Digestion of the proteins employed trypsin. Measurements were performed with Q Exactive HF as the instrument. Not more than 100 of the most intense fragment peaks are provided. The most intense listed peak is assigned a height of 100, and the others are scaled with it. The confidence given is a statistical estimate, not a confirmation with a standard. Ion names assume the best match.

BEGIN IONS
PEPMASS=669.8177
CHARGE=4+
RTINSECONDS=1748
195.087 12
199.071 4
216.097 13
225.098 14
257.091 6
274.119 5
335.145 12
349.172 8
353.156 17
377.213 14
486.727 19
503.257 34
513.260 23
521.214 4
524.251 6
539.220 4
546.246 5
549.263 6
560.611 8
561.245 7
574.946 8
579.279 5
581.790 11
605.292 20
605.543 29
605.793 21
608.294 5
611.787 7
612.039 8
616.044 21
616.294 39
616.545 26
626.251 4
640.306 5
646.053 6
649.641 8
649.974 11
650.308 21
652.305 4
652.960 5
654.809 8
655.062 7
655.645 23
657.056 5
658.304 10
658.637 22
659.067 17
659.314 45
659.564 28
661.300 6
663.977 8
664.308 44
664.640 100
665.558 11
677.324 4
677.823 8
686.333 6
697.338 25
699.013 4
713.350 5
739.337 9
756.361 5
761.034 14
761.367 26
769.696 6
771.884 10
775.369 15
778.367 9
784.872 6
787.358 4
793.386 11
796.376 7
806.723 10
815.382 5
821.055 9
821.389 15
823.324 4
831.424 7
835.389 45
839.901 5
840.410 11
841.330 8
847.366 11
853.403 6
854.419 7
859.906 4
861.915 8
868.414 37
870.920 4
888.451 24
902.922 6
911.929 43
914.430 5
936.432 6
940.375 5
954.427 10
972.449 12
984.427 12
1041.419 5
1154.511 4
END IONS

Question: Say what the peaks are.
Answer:
- y3 +TTR, 377.213
- y5 +GD, 549.263
- y6 +T, 650.308
- y7 +Q, 778.367
- y8 +G, 835.389
- y9 +H, 972.449
- y9++, 486.727
- y13++, 686.333
- y15++ +GR[+0.9840], 793.386
- y16++ +H, 861.915
- y16+++, 574.946
- y21+++, 713.350
- y22+++ +E, 756.361
- y23+++ +G, 775.369
- y24+++ +H, 821.055
- y24++++, 616.044
- b2 +SQ, 216.097
- b3 +H, 353.156
- b5 +GE, 539.220
- b6 +S, 626.251
- b10, 954.427
- b11++ +H, 546.246
- y13-H2O++, 677.324
- y13-NH3++, 677.823
- y15-NH3++, 784.872
- y16-NH3++, 853.403
- b2-NH3, 199.071
- b3-H2O, 335.145
- b5-H2O, 521.214
- b9-H2O, 823.324
- b16-H2O++, 787.358
- prec-NH3++++, 665.558
- y24++++ M+1, 616.294
- y24++++ M+2, 616.545
- y24+++ M+1, 821.389

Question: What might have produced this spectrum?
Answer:
1. SQHGESGSAIHGR[+0.9840]QGTIHGQTGDTTR (confidence 85%)
2. none of these (confidence 15%)